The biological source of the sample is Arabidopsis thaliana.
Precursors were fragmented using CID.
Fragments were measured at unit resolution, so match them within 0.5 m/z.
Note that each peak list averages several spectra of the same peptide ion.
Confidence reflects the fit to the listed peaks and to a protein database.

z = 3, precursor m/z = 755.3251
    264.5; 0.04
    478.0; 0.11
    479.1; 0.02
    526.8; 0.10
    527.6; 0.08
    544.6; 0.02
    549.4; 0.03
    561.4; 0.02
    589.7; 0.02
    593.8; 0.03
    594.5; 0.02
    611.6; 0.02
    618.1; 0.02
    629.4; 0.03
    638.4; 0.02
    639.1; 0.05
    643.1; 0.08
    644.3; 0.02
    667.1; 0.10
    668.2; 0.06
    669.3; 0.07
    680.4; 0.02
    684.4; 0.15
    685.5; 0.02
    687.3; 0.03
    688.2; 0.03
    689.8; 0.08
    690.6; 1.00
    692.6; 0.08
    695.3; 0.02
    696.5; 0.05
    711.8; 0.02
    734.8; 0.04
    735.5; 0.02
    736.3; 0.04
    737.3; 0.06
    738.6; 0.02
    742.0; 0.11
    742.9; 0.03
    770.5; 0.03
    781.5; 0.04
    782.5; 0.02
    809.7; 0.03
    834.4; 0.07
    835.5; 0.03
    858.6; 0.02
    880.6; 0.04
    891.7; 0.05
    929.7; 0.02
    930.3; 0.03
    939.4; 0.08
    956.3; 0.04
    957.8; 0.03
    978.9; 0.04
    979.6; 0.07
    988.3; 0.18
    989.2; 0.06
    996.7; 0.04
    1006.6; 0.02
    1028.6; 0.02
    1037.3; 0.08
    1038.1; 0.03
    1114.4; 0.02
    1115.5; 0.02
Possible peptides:
1. (me2)-YVEEWVGPGS(ph)PM(ox)NS(ph)PRVR, probability 95%
Mods: dimethylation on the N-terminus, phosphorylation on S10, oxidation on M12 and phosphorylation on S14; Monoisotopic mass: 2262.9534 Da; Matched intensity: 20%; Bonds covered: 5 of 17; From protein: tRNA (carboxymethyluridine(34)-5-O)-methyltransferase (TRM9, Q94A09); Taxon: Arabidopsis thaliana
Peak assignments:
    264.5; 0.04 "?"
    478.0; 0.11 "?"
    479.1; 0.02 "?"
    526.8; 0.10 "y8^2+"
    527.6; 0.08 "y4"
    544.6; 0.02 "?"
    549.4; 0.03 "b4"
    561.4; 0.02 "?"
    589.7; 0.02 "?"
    593.8; 0.03 "?"
    594.5; 0.02 "?"
    611.6; 0.02 "?"
    618.1; 0.02 "?"
    629.4; 0.03 "?"
    638.4; 0.02 "y11-98^2+"
    639.1; 0.05 "?"
    643.1; 0.08 "?"
    644.3; 0.02 "?"
    667.1; 0.10 "y12-98^2+"
    668.2; 0.06 "?"
    669.3; 0.07 "?"
    680.4; 0.02 "?"
    684.4; 0.15 "?"
    685.5; 0.02 "?"
    687.3; 0.03 "y11^2+"
    688.2; 0.03 "?"
    689.8; 0.08 "?"
    690.6; 1.00 "?"
    692.6; 0.08 "?"
    695.3; 0.02 "?"
    696.5; 0.05 "?"
    711.8; 0.02 "?"
    734.8; 0.04 "?"
    735.5; 0.02 "?"
    736.3; 0.04 "?"
    737.3; 0.06 "?"
    738.6; 0.02 "?"
    742.0; 0.11 "?"
    742.9; 0.03 "?"
    770.5; 0.03 "?"
    781.5; 0.04 "?"
    782.5; 0.02 "?"
    809.7; 0.03 "y14-98^2+"
    834.4; 0.07 "b6"
    835.5; 0.03 "b6 M+1"
    858.6; 0.02 "?"
    880.6; 0.04 "?"
    891.7; 0.05 "b7"
    929.7; 0.02 "?"
    930.3; 0.03 "?"
    939.4; 0.08 "?"
    956.3; 0.04 "?"
    957.8; 0.03 "?"
    978.9; 0.04 "?"
    979.6; 0.07 "?"
    988.3; 0.18 "y17-98^2+ or b8"
    989.2; 0.06 "?"
    996.7; 0.04 "b17-98^2+"
    1006.6; 0.02 "?"
    1028.6; 0.02 "?"
    1037.3; 0.08 "?"
    1038.1; 0.03 "?"
    1114.4; 0.02 "?"
    1115.5; 0.02 "?"